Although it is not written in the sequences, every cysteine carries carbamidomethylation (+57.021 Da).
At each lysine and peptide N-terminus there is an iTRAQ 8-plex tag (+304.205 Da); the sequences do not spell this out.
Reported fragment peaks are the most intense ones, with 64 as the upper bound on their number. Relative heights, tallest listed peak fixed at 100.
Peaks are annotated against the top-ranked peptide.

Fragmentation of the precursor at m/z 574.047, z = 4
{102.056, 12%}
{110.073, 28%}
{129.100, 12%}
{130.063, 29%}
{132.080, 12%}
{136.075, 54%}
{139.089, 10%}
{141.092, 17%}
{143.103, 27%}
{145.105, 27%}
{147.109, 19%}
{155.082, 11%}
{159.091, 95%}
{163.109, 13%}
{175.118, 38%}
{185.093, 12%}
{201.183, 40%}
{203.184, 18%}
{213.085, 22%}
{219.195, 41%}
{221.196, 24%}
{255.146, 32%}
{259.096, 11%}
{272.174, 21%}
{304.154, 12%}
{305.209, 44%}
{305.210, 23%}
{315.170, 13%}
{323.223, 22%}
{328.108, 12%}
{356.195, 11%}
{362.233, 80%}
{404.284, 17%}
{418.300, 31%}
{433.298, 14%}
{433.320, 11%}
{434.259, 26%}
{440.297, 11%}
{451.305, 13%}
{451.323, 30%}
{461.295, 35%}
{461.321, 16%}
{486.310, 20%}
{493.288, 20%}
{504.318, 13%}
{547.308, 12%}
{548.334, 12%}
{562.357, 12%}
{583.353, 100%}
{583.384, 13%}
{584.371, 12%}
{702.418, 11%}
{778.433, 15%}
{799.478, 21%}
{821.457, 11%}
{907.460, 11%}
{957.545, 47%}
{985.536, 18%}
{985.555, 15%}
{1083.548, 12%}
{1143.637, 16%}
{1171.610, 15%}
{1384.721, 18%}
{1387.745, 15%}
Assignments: 175.12 [y1]; 272.17 [y2]; 486.31 [y4]; 583.35 [y5]; 461.32 [b1]; 702.42 [b4]; 799.48 [b5]; 985.56 [b6]; 493.29 [b6^2+]; 1171.61 [b7]; 255.15 [y2-NH3]; 356.20 [y3-NH3]; 433.32 [a1]; 1143.64 [a7]; 159.09 [immonium W]
Putative peptide: RSPGPWWPDPDDPLTPR
Reliability: very high, 99%
Modifications: only the fixed ones
Elemental formula: C98[13C]7H153N28[15N]O29
Theoretical neutral mass: 2292.1594 Da
Source protein: Large ribosomal subunit protein mL64 (GADD45GIP1, A0ABI8AS52)
Position in protein: 33-49
Neutral mass: 2292.159 Da

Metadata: The sample was sourced from Felis catus. Conditions of this sample: time: 7 days post-infection. Proteins were cut into peptides with trypsin. Recorded on TripleTOF 5600.